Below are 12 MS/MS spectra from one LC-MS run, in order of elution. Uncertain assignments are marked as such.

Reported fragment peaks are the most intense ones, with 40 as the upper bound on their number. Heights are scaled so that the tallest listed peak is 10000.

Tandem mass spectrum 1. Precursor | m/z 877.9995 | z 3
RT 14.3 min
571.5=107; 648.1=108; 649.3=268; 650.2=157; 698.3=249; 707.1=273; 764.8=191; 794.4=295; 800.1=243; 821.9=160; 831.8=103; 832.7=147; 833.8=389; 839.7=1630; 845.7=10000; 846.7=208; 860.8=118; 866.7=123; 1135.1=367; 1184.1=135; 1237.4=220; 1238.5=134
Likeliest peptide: HQGHSDDDDDDGVS[Phospho]TEHGHQAHR (weak); HQGHSDDDDDDGVST[Phospho]EHGHQAHR (very weak)
Positional isomers that this scan does not fully resolve.
Annotated peaks under the best match: 845.7 (precursor-H3PO4^3); 1135.1 (y21-H3PO4^2); 707.1 (y13-H3PO4^2); 649.3 (y12-H3PO4^2); 698.3 (y12^2); 1237.4 (b11); 1238.5 (b11 13C)

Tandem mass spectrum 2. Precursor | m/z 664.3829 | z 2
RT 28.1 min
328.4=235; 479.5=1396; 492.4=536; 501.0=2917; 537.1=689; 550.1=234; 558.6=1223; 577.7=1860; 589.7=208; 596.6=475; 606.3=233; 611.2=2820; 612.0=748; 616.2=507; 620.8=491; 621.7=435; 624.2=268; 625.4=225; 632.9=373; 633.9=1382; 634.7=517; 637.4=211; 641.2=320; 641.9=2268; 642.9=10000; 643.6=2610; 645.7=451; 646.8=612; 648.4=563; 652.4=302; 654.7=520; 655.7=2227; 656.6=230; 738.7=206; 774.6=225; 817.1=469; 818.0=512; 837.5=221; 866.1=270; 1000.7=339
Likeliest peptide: not identified

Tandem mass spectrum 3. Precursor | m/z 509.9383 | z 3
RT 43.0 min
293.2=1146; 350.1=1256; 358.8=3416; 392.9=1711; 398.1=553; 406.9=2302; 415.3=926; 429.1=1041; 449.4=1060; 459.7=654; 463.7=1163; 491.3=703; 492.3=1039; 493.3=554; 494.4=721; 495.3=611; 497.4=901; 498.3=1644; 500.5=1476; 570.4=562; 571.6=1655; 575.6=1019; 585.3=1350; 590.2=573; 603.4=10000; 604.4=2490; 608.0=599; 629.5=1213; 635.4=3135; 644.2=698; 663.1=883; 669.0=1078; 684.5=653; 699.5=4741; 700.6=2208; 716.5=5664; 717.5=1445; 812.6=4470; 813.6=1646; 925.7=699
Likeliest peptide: KLAEQELIE[Dehydrated]TSER (moderate); KLAEQELIETSE[Dehydrated]R (very weak); KLAEQELIET[Dehydrated]SER (very weak)
Positional isomers that this scan does not fully resolve.
Annotated peaks under the best match: 603.4 (y5); 716.5 (y6); 699.5 (b6); 812.6 (b7); 358.8 (y6^2); 604.4 (y5 13C); 406.9 (b7^2); 813.6 (b7 13C); 717.5 (y6 13C); 585.3 (y5-H2O); 463.7 (b8^2); 492.3 (y4); 415.3 (y7^2); 925.7 (b8); 644.2 (y11^2); 570.4 (b5)

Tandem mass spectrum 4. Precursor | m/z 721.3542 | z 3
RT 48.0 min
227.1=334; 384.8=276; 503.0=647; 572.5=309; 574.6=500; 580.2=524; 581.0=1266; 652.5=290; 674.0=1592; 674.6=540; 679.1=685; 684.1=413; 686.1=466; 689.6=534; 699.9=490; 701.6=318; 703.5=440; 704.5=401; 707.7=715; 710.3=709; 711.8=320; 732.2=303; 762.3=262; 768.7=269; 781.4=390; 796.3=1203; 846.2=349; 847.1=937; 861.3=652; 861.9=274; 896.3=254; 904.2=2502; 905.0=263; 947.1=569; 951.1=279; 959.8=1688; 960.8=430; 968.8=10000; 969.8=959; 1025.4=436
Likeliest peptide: LIEDTEDWR[Deamidated]PRTGTTQSR (weak); LIEDTEDWRPRTGTTQ[Deamidated]SR (very weak); LIEDTEDWRPR[Deamidated]TGTTQSR (very weak)
Positional isomers that this scan does not fully resolve.
Annotated peaks under the best match: 968.8 (y16^2); 904.2 (y15^2); 959.8 (y16-H2O^2 or y16-NH3^2); 674.0 (y11^2); 581.0 (y10^2); 796.3 (y13^2); 580.2 (b9^2); 227.1 (b2); 951.1 (b16^2)

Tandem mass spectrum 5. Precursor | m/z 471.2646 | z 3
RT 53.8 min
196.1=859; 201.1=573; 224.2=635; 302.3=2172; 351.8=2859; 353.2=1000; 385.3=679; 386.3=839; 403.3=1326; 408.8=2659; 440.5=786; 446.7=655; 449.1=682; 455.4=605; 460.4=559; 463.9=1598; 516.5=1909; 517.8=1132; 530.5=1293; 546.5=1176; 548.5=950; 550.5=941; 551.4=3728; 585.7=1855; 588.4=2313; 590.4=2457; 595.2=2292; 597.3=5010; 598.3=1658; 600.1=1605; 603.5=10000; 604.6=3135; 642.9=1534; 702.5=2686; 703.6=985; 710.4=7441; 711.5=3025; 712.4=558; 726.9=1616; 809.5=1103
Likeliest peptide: QLE[Dehydrated]DELVSLQKK (weak); QLEDE[Dehydrated]LVSLQKK (very weak); QLED[Dehydrated]ELVSLQKK (very weak)
Positional isomers that this scan does not fully resolve.
Annotated peaks under the best match: 603.5 (y5); 710.4 (b6); 597.3 (b5); 604.6 (y5 13C); 711.5 (b6 13C); 351.8 (y6^2); 702.5 (y6); 302.3 (y5^2); 516.5 (y4); 598.3 (b5 13C); 463.9 (y8-H2O^2); 403.3 (y3); 530.5 (y9^2); 809.5 (b7); 353.2 (b3); 703.6 (y6 13C); 386.3 (y3-NH3); 449.1 (b8^2); 224.2 (b2-H2O)

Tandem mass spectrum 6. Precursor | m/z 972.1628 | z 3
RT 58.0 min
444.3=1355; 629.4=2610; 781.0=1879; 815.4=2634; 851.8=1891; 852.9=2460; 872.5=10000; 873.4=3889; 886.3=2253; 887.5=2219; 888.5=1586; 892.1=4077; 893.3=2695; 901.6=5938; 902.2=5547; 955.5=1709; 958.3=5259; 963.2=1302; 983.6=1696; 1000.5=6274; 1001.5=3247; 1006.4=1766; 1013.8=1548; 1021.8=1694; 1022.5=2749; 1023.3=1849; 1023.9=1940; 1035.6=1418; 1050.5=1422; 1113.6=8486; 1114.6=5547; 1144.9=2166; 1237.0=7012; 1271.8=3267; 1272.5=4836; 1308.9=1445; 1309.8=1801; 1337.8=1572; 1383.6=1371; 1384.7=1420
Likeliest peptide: none found

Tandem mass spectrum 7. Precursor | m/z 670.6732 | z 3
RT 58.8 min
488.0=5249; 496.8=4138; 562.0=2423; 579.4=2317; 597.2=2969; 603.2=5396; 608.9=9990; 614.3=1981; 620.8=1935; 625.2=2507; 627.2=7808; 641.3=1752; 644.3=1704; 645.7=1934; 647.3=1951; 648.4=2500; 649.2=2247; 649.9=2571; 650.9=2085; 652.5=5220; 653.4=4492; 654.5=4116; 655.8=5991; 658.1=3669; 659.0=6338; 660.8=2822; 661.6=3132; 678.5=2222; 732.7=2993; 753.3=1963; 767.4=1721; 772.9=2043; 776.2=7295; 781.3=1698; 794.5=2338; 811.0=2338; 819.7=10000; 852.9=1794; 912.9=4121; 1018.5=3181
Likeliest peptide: ADWSSLSRDEK[Carbamidomethyl]VQLYR (very weak); ADWSSLSRDE[Carbamidomethyl]KVQLYR (very weak); ADWSSLSRD[Carbamidomethyl]EKVQLYR (very weak)
Positional isomers that this scan does not fully resolve.
Annotated peaks under the best match: 819.7 (y13^2); 608.9 (y14^3); 776.2 (y12^2); 496.8 (y7^2); 912.9 (y14^2); 1018.5 (b9); 732.7 (y11^2); 579.4 (y4); 678.5 (y5); 647.3 (y15^3)

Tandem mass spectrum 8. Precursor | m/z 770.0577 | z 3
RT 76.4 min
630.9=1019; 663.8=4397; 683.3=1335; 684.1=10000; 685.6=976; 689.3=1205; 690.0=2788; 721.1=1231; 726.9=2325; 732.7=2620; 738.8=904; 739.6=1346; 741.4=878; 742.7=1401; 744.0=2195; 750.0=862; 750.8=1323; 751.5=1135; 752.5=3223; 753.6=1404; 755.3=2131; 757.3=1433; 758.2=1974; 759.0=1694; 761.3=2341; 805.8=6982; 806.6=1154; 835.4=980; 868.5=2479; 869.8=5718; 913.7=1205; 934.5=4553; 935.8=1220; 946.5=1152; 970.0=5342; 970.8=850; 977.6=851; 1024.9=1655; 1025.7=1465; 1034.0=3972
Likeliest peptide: LEQAEKGYEEW[Dioxidation]LLNEIRR (very weak)
Annotated peaks: 805.8 (y12^2); 869.8 (y13^2); 970.0 (y15^2); 1034.0 (y16^2); 868.5 (b14^2); 913.7 (y7); 630.9 (y9^2)

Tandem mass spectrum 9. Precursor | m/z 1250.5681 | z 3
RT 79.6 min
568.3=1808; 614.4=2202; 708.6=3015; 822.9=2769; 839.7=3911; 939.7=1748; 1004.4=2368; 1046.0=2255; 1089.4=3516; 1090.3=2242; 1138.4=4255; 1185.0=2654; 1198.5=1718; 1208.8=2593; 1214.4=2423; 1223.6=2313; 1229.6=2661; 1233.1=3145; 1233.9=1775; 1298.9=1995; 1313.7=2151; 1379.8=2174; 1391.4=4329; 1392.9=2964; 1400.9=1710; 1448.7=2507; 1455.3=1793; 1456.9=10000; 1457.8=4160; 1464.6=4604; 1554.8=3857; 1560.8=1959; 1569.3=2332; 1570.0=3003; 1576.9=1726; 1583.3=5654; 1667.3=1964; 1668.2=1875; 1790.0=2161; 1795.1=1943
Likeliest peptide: unknown

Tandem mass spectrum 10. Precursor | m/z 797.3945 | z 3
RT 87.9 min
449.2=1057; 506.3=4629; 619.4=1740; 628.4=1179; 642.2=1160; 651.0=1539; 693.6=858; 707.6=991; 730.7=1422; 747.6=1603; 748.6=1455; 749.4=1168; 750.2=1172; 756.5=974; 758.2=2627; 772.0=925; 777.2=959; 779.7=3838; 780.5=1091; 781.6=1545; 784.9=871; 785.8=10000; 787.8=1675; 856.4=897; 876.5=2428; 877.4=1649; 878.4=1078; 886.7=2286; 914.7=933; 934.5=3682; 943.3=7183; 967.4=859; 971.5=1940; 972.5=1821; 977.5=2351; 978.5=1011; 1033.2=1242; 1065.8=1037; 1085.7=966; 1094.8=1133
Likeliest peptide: unidentified

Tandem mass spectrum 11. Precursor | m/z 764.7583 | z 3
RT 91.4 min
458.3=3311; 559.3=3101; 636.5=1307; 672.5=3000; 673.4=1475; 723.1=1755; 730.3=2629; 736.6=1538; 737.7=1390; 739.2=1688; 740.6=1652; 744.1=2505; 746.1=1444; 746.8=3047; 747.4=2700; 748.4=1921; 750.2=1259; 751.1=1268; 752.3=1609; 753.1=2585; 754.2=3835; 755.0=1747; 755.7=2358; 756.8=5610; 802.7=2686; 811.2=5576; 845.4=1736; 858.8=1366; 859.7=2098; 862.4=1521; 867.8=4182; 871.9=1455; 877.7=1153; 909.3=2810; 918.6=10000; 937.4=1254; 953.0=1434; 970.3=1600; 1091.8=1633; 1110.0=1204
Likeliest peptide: [Carbamidomethyl]-GIAVHPELFSIDNGLLTPTLK (very weak); GIAVH[Carbamidomethyl]PELFSIDNGLLTPTLK (very weak)
Positional isomers that this scan does not fully resolve.
Annotated peaks under the best match: 811.2 (b15^2); 867.8 (b16^2); 754.2 (b14^2); 458.3 (y4); 559.3 (y5); 672.5 (y6); 673.4 (y6 13C); 636.5 (y12^2)

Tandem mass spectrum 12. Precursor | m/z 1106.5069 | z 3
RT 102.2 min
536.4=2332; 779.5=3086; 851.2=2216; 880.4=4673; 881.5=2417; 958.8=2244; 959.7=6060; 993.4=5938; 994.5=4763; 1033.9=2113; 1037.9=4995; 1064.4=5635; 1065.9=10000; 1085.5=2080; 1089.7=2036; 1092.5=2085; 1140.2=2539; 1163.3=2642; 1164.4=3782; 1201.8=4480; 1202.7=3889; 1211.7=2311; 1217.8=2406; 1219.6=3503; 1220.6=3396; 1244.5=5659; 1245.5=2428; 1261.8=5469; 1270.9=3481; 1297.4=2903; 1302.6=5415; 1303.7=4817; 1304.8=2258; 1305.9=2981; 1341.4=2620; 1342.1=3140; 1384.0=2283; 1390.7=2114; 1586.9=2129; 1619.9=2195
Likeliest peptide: M[Oxidation]E[Dehydrated]TYC[Carbamidomethyl]NSGSTDTSSVINAVTHALTAATPYTR (very weak); M[Oxidation]ET[Dehydrated]YC[Carbamidomethyl]NSGSTDTSSVINAVTHALTAATPYTR (very weak); M[Oxidation]ETYC[Carbamidomethyl]NS[Dehydrated]GSTDTSSVINAVTHALTAATPYTR (very weak)
Positional isomers that this scan does not fully resolve.
Annotated peaks under the best match: 993.4 (y9); 1244.5 (b11); 1064.4 (y10); 1302.6 (y12); 1037.9 (y20^2); 1303.7 (y12 13C); 994.5 (y9 13C); 880.4 (y8); 1201.8 (y11); 1202.7 (y11 13C); 1219.6 (b23^2); 779.5 (y7); 1305.9 (b25^2); 1163.3 (b22^2); 1341.4 (b26^2); 1245.5 (b11 13C); 881.5 (y8 13C); 1217.8 (y24^2); 536.4 (y4); 958.8 (b18^2); 1586.9 (y15)

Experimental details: The specimen is from Mus musculus. Proteomic study of mouse soleus muscle under altered gravity (spaceflight, hypergravity and hindlimb unloading) to find gravity-responsive proteins linked to muscle and bone loss. Muscles from male C57BL/6J mice were analysed against matched controls, and soluble and insoluble protein fractions appear to have been measured separately. The proteins were cleaved with trypsin. Analysis was carried out on LTQ Orbitrap Elite. MS2 resolution: low (0.5 m/z tolerance).